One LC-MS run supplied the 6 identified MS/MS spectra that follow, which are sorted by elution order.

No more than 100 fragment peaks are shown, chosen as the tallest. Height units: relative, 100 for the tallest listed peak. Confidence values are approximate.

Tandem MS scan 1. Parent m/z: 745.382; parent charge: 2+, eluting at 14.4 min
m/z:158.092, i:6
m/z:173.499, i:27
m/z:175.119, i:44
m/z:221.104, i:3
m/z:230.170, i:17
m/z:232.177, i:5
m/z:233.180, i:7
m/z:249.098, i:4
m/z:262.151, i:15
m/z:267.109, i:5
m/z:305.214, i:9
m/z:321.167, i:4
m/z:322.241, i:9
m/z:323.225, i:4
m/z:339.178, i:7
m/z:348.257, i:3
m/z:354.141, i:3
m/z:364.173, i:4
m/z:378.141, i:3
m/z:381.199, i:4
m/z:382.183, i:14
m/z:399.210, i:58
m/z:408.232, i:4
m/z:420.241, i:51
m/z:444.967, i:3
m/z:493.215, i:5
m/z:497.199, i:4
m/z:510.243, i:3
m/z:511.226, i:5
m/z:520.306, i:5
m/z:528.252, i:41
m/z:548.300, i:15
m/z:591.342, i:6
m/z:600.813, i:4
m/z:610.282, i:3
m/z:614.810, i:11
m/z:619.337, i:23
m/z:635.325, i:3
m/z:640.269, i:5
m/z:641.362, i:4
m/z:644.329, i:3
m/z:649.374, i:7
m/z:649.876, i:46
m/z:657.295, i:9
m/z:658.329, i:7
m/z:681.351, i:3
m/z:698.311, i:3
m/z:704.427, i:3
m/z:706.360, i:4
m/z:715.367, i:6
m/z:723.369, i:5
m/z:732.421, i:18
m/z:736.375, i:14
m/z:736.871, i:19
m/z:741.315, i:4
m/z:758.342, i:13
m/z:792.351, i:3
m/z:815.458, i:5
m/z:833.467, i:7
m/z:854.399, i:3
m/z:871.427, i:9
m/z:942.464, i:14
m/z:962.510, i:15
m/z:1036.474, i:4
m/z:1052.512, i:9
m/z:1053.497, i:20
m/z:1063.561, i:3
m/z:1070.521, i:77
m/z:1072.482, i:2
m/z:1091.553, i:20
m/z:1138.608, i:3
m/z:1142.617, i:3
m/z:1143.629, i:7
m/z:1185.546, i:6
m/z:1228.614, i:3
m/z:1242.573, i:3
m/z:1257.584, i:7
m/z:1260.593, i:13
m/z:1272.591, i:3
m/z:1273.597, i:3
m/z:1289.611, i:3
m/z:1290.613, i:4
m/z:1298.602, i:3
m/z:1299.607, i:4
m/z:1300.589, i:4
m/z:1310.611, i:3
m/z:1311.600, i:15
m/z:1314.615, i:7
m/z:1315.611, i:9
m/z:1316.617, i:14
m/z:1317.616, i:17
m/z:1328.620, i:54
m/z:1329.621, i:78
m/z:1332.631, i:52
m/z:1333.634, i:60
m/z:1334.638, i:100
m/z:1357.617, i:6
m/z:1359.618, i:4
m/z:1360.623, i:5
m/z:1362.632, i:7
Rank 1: (+304.21)-DQALTEEHSR (confidence 0.99)
Protein: Alpha-actinin-1 (Actn1, Q9Z1P2) | Neutral mass: 1488.749 Da
Identified fragments: y1+ 175.119; y2+ 262.151; y3+ 399.210; y4+ 528.252; y5+ 657.295; y6+ 758.342; y7+ 871.427; y8+ 942.464; y9+ 1070.521; b1+ 420.241; b2+ 548.300; b3+ 619.337; b4+ 732.421; b5+ 833.467; b6+ 962.510; b7+ 1091.553; b8+ 1228.614; b8++ 614.810; b9++ 658.329; y1-NH3+ 158.092; y3-H2O+ 381.199; y3-NH3+ 382.183; y4-H2O+ 510.243; y4-NH3+ 511.226; y5-NH3+ 640.269; y6-NH3+ 741.315; y7-NH3+ 854.399; y9-H2O+ 1052.512; y9-NH3+ 1053.497; b5-H2O+ 815.458; a2+ 520.306; a3+ 591.342; a4+ 704.427; a7+ 1063.561; parent-H2O++ 736.375; parent-NH3++ 736.871; int. EH-H2O 249.098; int. EH 267.109; int. EHS 354.141; int. TEEH 497.199; cleaved tag 305.214

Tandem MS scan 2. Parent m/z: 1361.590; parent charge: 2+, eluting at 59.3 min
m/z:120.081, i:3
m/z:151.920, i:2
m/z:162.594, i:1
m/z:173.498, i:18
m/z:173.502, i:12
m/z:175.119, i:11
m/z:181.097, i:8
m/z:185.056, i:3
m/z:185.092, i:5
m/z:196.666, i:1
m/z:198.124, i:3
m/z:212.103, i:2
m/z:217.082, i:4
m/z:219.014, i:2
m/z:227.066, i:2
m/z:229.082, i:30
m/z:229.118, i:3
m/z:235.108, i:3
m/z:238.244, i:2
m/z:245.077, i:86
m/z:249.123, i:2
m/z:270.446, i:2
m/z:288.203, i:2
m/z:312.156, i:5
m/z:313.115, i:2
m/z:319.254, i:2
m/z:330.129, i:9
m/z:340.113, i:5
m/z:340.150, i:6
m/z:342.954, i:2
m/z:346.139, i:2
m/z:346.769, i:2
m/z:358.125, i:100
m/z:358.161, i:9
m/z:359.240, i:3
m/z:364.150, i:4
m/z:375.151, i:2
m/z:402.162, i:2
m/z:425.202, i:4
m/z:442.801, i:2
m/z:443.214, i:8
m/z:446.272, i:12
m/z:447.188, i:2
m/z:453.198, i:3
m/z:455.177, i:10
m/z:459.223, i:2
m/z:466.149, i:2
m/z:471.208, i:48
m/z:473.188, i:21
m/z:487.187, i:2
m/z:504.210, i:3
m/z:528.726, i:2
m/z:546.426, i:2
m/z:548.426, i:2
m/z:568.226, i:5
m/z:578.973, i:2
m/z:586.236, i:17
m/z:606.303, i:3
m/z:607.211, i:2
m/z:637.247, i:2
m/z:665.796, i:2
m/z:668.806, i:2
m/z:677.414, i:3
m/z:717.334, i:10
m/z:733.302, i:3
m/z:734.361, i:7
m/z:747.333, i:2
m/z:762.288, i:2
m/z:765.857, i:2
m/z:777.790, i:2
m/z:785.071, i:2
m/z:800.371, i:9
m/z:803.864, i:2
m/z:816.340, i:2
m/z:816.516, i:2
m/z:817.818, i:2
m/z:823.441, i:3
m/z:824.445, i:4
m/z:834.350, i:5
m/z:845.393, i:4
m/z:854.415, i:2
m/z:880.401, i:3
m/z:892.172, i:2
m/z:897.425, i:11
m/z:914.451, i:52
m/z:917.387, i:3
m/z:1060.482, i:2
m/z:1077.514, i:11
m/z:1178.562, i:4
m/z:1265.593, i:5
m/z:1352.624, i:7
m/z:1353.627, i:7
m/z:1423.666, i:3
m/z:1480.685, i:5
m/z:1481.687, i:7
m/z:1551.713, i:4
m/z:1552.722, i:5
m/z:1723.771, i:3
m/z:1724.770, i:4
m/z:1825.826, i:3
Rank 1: (+42.01)-ADEIDFTTGDAGASSTYPM(+15.99)QC(+57.02)SALR (confidence 0.99)
Protein: Eukaryotic translation initiation factor 5A (Eif5a2, G3V7J7) | Neutral mass: 2721.165 Da
Identified fragments: y1+ 175.119; y2+ 288.203; y3+ 359.240; y4+ 446.272; y5+ 606.303; y6+ 734.361; b2+ 229.082; b3+ 358.125; b4+ 471.208; b5+ 586.236; b6+ 733.302; b7+ 834.350; y6-NH3+ 717.334; y8-CH4SO+ 914.451; y9-CH4SO+ 1077.514; y10-CH4SO+ 1178.562; y11-CH4SO+ 1265.593; y12-CH4SO+ 1352.624; y13-CH4SO+ 1423.666; y14-CH4SO+ 1480.685; y15-CH4SO+ 1551.713; y17-CH4SO+ 1723.771; b3-H2O+ 340.113; b4-H2O+ 453.198; b5-H2O+ 568.226; b7-H2O+ 816.340; b8-H2O+ 917.387; a3+ 330.129; a4+ 443.214; int. DEI-H2O 340.150; int. DFT-H2O 346.139; int. DEI 358.161; int. DFT 364.150; int. TTGD 375.151; int. DEID 473.188; immonium F 120.081; y12-CH4SO+ iso1 1353.627; y14-CH4SO+ iso1 1481.687; y15-CH4SO+ iso1 1552.722; y17-CH4SO+ iso1 1724.770

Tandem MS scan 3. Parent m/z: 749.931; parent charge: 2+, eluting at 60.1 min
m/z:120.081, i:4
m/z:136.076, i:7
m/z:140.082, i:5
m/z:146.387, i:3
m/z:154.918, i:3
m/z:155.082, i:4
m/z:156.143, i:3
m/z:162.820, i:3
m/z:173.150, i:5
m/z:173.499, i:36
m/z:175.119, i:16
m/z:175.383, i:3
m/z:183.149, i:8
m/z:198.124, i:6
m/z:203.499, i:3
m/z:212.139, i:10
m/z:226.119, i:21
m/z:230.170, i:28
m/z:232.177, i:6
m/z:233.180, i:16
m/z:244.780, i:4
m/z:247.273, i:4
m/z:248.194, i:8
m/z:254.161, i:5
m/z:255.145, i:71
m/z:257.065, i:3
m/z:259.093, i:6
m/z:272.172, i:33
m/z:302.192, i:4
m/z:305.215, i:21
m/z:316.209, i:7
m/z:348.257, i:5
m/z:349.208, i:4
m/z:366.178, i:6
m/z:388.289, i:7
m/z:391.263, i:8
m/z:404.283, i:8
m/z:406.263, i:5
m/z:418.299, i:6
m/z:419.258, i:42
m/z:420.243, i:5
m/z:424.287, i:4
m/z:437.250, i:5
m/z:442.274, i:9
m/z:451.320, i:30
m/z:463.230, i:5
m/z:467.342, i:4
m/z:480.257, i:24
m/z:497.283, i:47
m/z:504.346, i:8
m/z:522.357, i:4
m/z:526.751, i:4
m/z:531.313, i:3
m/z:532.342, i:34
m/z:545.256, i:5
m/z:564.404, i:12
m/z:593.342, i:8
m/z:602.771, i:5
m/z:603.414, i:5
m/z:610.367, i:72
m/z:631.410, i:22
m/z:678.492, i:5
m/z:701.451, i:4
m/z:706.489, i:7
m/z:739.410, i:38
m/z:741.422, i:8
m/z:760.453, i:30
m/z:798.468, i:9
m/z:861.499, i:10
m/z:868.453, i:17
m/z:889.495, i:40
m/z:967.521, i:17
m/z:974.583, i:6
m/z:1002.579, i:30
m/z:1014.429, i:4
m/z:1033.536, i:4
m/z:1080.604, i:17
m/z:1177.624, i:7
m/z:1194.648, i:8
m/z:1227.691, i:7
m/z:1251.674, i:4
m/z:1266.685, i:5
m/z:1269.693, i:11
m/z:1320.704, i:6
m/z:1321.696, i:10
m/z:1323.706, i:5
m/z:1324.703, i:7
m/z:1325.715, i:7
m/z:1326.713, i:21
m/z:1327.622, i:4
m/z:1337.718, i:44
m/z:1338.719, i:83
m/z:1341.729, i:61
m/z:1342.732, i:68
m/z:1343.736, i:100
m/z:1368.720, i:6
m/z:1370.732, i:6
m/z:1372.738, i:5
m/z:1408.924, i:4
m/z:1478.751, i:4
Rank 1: (+304.21)-NLVEELPQPR (confidence 0.99)
Protein: Large ribosomal subunit protein uL13m (Mrpl13, F7FDQ1) | Neutral mass: 1497.847 Da
Identified fragments: y1+ 175.119; y2+ 272.172; y4+ 497.283; y5+ 610.367; y6+ 739.410; y7+ 868.453; y8+ 967.521; y9+ 1080.604; b1+ 419.258; b2+ 532.342; b3+ 631.410; b4+ 760.453; b5+ 889.495; b6+ 1002.579; b8+ 1227.691; y2-H2O+ 254.161; y2-NH3+ 255.145; y4-NH3+ 480.257; y5-NH3+ 593.342; a1+ 391.263; a2+ 504.346; a3+ 603.414; a5+ 861.499; a6+ 974.583; parent-NH3++ 741.422; cleaved tag 305.215

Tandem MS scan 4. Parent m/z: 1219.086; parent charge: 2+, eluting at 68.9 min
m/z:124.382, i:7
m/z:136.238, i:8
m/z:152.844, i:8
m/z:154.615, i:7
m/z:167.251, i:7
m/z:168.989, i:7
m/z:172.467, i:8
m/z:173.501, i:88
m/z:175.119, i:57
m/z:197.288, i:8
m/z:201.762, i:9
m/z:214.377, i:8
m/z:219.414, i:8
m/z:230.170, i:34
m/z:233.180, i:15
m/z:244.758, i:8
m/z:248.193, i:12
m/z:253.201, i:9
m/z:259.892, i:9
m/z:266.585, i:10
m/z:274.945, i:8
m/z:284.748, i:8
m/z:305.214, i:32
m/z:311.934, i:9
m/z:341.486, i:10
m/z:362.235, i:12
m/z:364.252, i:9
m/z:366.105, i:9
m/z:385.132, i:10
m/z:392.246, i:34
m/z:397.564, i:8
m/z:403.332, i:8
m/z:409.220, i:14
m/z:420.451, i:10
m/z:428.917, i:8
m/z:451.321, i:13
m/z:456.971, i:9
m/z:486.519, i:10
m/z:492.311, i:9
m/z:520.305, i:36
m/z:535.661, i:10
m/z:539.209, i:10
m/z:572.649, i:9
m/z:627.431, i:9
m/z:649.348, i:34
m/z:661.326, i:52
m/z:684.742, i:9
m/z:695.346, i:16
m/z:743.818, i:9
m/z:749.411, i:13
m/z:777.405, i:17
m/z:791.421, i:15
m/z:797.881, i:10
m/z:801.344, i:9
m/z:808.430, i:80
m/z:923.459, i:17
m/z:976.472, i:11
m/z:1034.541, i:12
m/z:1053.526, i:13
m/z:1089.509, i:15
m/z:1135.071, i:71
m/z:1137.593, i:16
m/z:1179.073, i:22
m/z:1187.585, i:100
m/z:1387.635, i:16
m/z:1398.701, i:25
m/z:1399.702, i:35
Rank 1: (+304.21)-SQEQM(+15.99)DNFTLDINTAYAR (confidence 0.99)
Protein: MICOS complex subunit Mic60 (Immt, Q3KR86) | Neutral mass: 2436.157 Da
Identified fragments: y1+ 175.119; y3+ 409.220; y6+ 695.346; y7+ 808.430; y8+ 923.459; y10+ 1137.593; y12+ 1398.701; b1+ 392.246; b2+ 520.305; b3+ 649.348; b4+ 777.405; b7-CH4SO+ 1089.509; a1+ 364.252; a2+ 492.311; a4+ 749.411; cleaved tag 305.214; y12+ iso1 1399.702

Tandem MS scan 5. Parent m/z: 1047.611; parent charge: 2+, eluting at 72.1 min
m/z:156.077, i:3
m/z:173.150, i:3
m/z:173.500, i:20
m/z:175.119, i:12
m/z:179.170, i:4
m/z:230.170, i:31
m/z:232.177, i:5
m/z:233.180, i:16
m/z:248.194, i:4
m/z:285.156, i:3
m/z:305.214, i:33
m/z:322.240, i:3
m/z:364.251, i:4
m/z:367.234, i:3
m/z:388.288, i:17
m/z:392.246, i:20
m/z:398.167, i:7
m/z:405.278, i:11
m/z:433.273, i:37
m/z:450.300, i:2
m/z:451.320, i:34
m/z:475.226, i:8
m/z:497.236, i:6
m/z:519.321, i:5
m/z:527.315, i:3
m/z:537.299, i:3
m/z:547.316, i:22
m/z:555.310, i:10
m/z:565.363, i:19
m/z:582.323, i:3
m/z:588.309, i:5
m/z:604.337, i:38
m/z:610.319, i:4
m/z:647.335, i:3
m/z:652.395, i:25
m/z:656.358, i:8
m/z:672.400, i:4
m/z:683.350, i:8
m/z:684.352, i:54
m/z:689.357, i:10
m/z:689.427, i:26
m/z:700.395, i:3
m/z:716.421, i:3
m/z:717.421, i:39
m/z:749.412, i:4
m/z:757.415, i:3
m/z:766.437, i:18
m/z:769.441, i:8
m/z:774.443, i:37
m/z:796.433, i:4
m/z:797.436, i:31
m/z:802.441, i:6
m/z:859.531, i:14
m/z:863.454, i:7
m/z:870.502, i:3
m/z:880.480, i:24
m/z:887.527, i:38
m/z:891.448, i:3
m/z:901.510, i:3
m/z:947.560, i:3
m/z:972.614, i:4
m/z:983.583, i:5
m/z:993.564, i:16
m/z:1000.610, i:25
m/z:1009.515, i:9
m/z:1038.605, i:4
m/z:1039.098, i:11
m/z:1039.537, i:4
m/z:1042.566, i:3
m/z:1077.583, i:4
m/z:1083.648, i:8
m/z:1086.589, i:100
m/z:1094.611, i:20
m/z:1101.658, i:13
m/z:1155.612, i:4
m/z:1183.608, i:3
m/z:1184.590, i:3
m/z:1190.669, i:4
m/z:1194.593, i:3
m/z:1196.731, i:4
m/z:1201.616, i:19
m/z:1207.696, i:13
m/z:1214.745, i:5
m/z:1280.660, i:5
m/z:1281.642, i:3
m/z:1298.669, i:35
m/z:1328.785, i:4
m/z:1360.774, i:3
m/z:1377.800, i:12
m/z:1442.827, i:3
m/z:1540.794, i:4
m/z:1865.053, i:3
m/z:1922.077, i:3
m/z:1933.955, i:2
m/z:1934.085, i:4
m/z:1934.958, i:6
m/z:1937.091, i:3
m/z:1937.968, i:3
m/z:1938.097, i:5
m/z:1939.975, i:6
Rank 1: (+304.21)-QNGIGILTLNNSNK(+304.21) (confidence 0.99)
Protein: Ethylmalonyl-CoA decarboxylase (Echdc1, Q6AYG5) | Neutral mass: 2093.207 Da
Identified fragments: y1+ 451.320; y2+ 565.363; y3+ 652.395; y4+ 766.437; y5+ 880.480; y6+ 993.564; y7+ 1094.611; y8+ 1207.696; y10+ 1377.800; b1+ 433.273; b2+ 547.316; b3+ 604.337; b4+ 717.421; b5+ 774.443; b6+ 887.527; b7+ 1000.610; b8+ 1101.658; b9+ 1214.745; b10+ 1328.785; b11+ 1442.827; y4-NH3+ 749.412; y5-NH3+ 863.454; y7-NH3+ 1077.583; y8-NH3+ 1190.669; y10-NH3+ 1360.774; b4-NH3+ 700.395; b5-NH3+ 757.415; b6-NH3+ 870.502; b7-NH3+ 983.583; b8-H2O+ 1083.648; b9-H2O+ 1196.731; a1+ 405.278; a2+ 519.321; a4+ 689.427; a6+ 859.531; a7+ 972.614; parent-H2O++ 1038.605; parent-NH3++ 1039.098; int. NGI 285.156; cleaved tag 305.214

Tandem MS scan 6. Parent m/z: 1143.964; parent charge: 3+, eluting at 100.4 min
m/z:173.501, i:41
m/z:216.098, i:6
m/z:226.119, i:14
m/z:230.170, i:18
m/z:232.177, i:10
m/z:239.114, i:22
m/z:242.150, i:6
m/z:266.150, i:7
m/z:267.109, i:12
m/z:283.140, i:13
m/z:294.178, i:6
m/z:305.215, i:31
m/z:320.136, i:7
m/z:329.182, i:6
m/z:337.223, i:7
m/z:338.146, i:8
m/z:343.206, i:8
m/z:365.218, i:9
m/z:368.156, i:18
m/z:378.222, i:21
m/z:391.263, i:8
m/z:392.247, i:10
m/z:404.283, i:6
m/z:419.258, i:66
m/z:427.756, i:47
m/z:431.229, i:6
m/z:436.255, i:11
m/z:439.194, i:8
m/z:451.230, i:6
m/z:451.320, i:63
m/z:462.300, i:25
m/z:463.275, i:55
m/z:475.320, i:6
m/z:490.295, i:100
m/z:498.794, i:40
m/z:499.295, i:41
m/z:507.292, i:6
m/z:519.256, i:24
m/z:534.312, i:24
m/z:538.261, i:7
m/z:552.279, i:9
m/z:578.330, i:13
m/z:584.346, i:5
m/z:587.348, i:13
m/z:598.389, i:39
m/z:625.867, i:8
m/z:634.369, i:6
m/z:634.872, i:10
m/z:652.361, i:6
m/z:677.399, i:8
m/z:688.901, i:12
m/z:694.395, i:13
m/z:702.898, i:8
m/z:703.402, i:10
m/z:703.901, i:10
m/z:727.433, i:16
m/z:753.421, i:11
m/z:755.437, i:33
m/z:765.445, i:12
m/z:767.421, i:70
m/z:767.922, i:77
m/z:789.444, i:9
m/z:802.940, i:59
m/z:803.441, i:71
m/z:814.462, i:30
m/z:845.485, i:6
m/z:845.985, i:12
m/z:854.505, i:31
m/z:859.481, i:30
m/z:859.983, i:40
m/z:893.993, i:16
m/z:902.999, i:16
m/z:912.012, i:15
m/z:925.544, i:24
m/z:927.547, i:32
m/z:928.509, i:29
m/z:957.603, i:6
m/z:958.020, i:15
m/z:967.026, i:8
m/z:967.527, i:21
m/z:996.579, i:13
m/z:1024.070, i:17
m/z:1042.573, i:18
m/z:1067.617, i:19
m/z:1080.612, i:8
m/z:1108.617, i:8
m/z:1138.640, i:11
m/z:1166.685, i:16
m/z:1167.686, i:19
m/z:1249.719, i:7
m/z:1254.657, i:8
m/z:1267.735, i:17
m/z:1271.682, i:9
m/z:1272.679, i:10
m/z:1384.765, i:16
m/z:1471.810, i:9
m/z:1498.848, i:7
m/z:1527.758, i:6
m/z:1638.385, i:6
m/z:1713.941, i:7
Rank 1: (+304.21)-NAPPAVAAAVTHEAISQLLQTDLSEFK(+304.21) (confidence 0.99)
Protein: Protein phosphatase 1F (Ppm1f, Q9WVR7) | Neutral mass: 3428.870 Da
Identified fragments: y1+ 451.320; y2+ 598.389; y3+ 727.433; y4+ 814.462; y5+ 927.547; y6+ 1042.573; y8+ 1271.682; y9+ 1384.765; b1+ 419.258; b2+ 490.295; b3+ 587.348; b5+ 755.437; b6+ 854.505; b7+ 925.544; b8+ 996.579; b9+ 1067.617; b10+ 1166.685; b11+ 1267.735; b12++ 702.898; b13++ 767.421; b14++ 802.940; b15++ 859.481; b16++ 902.999; b17++ 967.026; y8-NH3+ 1254.657; b11-H2O+ 1249.719; b16-H2O++ 893.993; b17-H2O++ 958.020; a1+ 391.263; a2+ 462.300; int. SQ 216.098; int. TH 239.114; int. QL 242.150; int. APP 266.150; int. HE 267.109; int. HEA-H2O 320.136; int. ISQ 329.182; int. HEA 338.146; int. PPAV 365.218; int. THE 368.156; int. PPAVA 436.255; int. THEA 439.194; int. HEAI 451.230; int. PPAVAA 507.292; cleaved tag 305.215; b12++ iso1 703.402; b12++ iso2 703.901; b13++ iso1 767.922; b14++ iso1 803.441; b15++ iso1 859.983; b10+ iso1 1167.686; y8+ iso1 1272.679

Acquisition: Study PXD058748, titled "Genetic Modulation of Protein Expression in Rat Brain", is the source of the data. This one is from Rattus norvegicus. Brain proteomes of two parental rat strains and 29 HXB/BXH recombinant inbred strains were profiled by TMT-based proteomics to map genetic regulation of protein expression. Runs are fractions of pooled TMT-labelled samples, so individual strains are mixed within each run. Recorded for this sample: material: whole brain. Proteins were proteolysed with trypsin. The peptide ions were fragmented by HCD; the mass spectrometer was Orbitrap Fusion.